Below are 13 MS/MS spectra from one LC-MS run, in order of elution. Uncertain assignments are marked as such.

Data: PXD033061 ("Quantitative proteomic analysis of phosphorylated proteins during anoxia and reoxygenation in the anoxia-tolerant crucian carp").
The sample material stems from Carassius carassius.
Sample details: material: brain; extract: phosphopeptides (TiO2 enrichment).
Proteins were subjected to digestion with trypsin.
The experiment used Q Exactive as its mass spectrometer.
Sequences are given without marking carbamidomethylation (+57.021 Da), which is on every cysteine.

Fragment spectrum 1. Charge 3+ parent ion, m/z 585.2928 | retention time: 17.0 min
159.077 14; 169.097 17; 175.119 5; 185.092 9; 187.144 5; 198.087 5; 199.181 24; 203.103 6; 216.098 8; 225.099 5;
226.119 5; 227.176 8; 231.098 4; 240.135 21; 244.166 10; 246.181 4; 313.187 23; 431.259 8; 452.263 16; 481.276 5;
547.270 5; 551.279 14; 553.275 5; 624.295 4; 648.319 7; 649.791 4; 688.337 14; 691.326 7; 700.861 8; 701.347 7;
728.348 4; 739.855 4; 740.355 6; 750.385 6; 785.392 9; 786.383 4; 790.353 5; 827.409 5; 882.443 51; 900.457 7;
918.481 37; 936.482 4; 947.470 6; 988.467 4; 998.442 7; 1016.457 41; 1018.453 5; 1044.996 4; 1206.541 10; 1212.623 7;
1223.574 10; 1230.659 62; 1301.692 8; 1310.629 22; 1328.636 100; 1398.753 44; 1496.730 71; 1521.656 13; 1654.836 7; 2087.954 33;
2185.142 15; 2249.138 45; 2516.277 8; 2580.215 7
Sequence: ASVPAPSKPATQS[+79.9663]PAHK - fair; else ASVPAPSKPAT[+79.9663]QSPAHK - speculative
Too few site-determining ions to place the modification firmly.
Marked peaks for the first candidate:
  1328.636 y12
  1496.730 y14
  1230.659 y12-98
  1398.753 y14-98
  1016.457 y9
  918.481 y9-98
  313.187 internal-PSK
  1310.629 y12-18
  240.135 b3-18
  169.097 internal-PA
  452.263 y4
  159.077 b2
  185.092 internal-PS
  1301.692 b14-98
  691.326 b14-18^2+
  998.442 y9-18
  750.385 y7-98
  740.355 y14-17^2+
  481.276 internal-PAPSK

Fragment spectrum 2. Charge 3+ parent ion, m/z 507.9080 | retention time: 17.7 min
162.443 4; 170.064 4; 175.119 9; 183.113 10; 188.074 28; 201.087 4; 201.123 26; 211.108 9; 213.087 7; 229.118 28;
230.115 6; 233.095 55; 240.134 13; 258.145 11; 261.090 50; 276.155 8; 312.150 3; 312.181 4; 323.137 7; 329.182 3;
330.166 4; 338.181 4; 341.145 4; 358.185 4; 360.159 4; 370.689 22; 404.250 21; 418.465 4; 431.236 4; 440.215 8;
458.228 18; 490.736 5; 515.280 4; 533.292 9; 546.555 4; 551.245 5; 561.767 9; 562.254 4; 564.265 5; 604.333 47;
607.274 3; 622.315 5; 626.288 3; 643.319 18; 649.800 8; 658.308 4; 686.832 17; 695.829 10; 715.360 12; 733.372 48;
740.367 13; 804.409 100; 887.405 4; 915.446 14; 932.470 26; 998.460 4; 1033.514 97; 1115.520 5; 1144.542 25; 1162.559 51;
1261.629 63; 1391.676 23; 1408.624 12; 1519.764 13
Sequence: MEVETQAEAEKEK - firm
Precursor error: -0.4 ppm
Marked peaks:
  804.409 y7
  1033.514 y9
  1261.629 y11
  233.095 a2
  1162.559 y10
  261.090 b2
  733.372 y6
  604.333 y5
  229.118 internal-EV
  932.470 y8
  201.123 internal-EV-28
  1144.542 y10-18
  404.250 y3
  458.228 y8-17^2+
  686.832 y12-18^2+
  915.446 y8-17
  715.360 y6-18
  258.145 y2-18
  533.292 y4
  211.108 internal-EV-18
  276.155 y2
  230.115 internal-TQ
  622.315 y11-18^2+
  358.185 y6-18^2+
  201.087 internal-AE
  360.159 b3
  330.166 internal-VET
  515.280 y4-18
  329.182 internal-AEK

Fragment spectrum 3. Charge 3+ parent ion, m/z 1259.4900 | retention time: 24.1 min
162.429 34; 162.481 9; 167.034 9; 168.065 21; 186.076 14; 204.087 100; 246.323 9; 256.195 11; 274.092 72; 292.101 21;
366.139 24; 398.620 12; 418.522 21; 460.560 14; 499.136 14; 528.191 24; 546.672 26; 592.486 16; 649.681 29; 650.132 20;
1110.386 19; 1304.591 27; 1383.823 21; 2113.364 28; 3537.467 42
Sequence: unknown

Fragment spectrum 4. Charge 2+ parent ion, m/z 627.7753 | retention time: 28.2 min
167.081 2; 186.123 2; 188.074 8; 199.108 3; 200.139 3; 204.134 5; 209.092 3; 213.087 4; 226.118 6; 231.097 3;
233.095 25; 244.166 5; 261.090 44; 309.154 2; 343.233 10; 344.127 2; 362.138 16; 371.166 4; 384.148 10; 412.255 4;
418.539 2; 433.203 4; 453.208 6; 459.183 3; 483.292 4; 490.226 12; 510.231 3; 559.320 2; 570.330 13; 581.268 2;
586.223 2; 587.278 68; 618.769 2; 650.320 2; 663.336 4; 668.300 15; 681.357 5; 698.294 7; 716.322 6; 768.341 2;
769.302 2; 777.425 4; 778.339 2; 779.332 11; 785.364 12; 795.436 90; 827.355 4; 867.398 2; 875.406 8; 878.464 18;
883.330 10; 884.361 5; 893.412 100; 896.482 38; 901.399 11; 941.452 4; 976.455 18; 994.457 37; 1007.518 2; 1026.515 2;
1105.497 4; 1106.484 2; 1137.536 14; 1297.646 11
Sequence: METPQSAS[+79.9663]PVK - firm
Precursor error: -0.2 ppm
Marked peaks:
  893.412 y8
  795.436 y8-98
  261.090 b2
  896.482 y9-98
  994.457 y9
  233.095 a2
  976.455 y9-18
  362.138 b3
  668.300 y6
  779.332 y7-17
  343.233 y3
  875.406 y8-18
  226.118 internal-PQ
  1105.497 y10-18
  483.292 y5-98
  412.255 y4-98
  213.087 internal-ET-18
  510.231 y4
  199.108 internal-TP
  231.097 internal-ET
  581.268 y5
  1106.484 y10-17
  618.769 precursor-18^2+
  344.127 b3-18

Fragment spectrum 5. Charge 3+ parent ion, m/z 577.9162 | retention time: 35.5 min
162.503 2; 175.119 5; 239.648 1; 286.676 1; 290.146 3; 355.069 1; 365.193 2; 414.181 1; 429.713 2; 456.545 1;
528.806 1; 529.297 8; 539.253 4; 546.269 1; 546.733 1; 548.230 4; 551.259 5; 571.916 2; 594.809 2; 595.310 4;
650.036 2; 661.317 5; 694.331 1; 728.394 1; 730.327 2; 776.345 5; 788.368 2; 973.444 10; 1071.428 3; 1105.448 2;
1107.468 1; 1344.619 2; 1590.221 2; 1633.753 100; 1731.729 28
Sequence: RRFS[+79.9663]AEEDLEEDR - firm
Precursor error: +0.4 ppm
Marked peaks:
  1731.729 precursor
  973.444 b8-98
  529.297 b4-98
  175.119 y1
  661.317 y5
  776.345 y6
  548.230 y4
  290.146 y2
  1071.428 b8
  1344.619 b11-98
  730.327 b12-98^2+
  429.713 b7-98^2+
  1105.448 y9
  365.193 b6-98^2+
  571.916 precursor-18^3+
  414.181 b6^2+

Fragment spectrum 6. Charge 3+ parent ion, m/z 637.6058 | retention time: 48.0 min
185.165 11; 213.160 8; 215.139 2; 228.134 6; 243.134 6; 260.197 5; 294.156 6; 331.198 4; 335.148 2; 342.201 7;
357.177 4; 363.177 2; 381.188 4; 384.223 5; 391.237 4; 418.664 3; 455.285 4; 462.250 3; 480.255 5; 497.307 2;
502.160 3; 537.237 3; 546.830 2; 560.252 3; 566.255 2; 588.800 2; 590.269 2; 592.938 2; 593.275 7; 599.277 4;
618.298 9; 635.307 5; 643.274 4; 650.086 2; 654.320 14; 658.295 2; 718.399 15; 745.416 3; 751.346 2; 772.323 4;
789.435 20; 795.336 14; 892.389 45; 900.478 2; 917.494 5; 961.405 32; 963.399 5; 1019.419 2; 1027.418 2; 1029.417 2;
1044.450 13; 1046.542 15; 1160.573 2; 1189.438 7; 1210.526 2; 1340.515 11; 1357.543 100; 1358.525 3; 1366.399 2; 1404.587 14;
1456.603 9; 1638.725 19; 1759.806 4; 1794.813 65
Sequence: VGHSVSSPTS[+79.9663]PCEDMIK - good; else VGHSVSSPT[+79.9663]SPCEDMIK - speculative
Too few site-determining ions to place the modification firmly.
Precursor error: +0.2 ppm
Marked peaks for the first candidate:
  892.389 y7
  961.405 y8-98
  795.336 y6
  654.320 b7
  294.156 b3
  260.197 y2
  635.307 y5
  480.255 b5
  381.188 b4
  391.237 y3
  462.250 b5-18
  502.160 internal-PCED
  1019.419 b10
  363.177 b4-18

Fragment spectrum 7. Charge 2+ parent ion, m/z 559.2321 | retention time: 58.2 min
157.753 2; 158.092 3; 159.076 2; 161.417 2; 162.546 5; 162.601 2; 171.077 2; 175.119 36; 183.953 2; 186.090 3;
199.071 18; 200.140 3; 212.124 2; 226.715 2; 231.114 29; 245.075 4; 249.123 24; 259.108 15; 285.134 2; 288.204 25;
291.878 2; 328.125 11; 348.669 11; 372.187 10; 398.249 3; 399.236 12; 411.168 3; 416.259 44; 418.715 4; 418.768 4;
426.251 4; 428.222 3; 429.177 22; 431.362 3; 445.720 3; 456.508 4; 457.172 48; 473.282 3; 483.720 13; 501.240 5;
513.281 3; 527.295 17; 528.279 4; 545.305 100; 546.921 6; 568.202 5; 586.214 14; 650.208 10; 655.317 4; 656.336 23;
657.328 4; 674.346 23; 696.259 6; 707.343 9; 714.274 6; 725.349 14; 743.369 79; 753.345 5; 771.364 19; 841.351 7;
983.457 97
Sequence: EFS[+79.9663]EEQLR - firm
Precursor error: +0.7 ppm
Marked peaks:
  545.305 y4
  743.369 y6-98
  416.259 y3
  175.119 y1
  288.204 y2
  249.123 a2
  674.346 y5
  656.336 y5-18
  527.295 y4-18
  259.108 b2-18
  399.236 y3-17
  372.187 y6-98^2+
  841.351 y6
  528.279 y4-17
  657.328 y5-17
  445.720 y7-98^2+
  398.249 y3-18
  158.092 y1-17

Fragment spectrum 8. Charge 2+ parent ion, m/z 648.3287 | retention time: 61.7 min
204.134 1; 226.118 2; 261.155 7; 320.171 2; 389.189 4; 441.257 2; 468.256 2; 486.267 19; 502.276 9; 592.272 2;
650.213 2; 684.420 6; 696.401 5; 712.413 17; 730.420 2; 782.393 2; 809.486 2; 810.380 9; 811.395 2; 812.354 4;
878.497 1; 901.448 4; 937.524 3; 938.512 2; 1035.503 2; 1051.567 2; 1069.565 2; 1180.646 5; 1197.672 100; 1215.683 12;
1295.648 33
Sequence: RYS[+79.9663]LPLPQGGK - firm
Precursor error: -0.5 ppm
Marked peaks:
  1295.648 precursor
  486.267 y5
  712.413 b6-98
  502.276 b4-98
  261.155 y3
  696.401 y7
  389.189 b3-98
  937.524 b8-98
  809.486 y8
  1051.567 b10-98
  320.171 b2
  1035.503 b8
  204.134 y2

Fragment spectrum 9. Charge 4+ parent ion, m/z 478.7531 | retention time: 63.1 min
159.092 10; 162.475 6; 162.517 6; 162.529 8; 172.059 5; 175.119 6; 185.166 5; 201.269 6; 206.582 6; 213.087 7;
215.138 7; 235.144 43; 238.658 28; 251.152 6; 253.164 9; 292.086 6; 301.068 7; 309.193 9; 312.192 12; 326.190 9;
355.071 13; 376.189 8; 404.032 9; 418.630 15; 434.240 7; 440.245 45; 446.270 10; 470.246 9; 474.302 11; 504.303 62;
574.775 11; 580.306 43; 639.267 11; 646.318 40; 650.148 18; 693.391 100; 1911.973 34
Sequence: LRPHFLDVCKPDWTK - good
Precursor error: +0.4 ppm
Marked peaks:
  504.303 b4
  440.245 b7^2+
  646.318 y5
  574.775 y9^2+
  159.092 immonium W
  253.164 b2-17
  326.190 b5^2+
  376.189 internal-FLD
  434.240 y3
  175.119 b3-18^2+

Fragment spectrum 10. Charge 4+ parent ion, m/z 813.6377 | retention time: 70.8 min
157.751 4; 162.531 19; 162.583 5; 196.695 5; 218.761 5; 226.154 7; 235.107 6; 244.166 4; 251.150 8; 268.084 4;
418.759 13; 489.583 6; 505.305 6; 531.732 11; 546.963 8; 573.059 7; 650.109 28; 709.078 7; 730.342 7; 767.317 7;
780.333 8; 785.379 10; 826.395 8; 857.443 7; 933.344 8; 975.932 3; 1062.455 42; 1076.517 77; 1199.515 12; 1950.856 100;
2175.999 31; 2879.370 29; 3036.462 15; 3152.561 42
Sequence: LHNFHQLADPKPCFTFVHPTTDMNNNR - tentative
Marked peaks:
  1950.856 y16
  1076.517 b9
  1062.455 y9
  2175.999 y18
  1199.515 y10
  531.732 y9^2+
  251.150 b2
  226.154 internal-PK
  975.932 y16^2+

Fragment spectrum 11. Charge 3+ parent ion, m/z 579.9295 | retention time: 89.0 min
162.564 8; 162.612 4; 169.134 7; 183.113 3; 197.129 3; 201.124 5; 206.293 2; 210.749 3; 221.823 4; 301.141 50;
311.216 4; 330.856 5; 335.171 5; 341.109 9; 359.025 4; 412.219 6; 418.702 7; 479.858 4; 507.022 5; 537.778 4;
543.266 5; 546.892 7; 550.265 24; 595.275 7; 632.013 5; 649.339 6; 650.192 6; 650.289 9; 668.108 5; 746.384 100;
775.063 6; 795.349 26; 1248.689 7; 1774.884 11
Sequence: EAS[+79.9663]PIDEAVPVSQMGK - good
Precursor error: -1.5 ppm
Marked peaks:
  746.384 y7
  795.349 b8-98
  550.265 y5
  169.134 internal-VP-28
  595.275 b6-98
  649.339 y6
  412.219 internal-PVSQ
  335.171 y3
  197.129 internal-VP

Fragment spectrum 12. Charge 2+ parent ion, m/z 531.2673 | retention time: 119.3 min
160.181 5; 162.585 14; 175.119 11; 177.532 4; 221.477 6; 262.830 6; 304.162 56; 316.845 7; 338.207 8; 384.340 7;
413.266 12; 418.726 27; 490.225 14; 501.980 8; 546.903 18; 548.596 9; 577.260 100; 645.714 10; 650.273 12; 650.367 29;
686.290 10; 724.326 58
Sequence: [-17.0265]-QILFSADER - firm
Precursor error: +1.1 ppm
Marked peaks:
  577.260 y5
  724.326 y6
  304.162 y2
  490.225 y4
  175.119 y1
  338.207 b3

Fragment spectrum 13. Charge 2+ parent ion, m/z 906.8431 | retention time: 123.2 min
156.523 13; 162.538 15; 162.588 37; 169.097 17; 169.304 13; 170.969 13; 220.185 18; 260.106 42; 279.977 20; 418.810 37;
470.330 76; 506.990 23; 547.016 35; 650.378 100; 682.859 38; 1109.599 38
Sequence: MQFQDS[+79.9663]S[+79.9663]DDEPLIK - tentative
Marked peaks:
  470.330 y4
  260.106 b2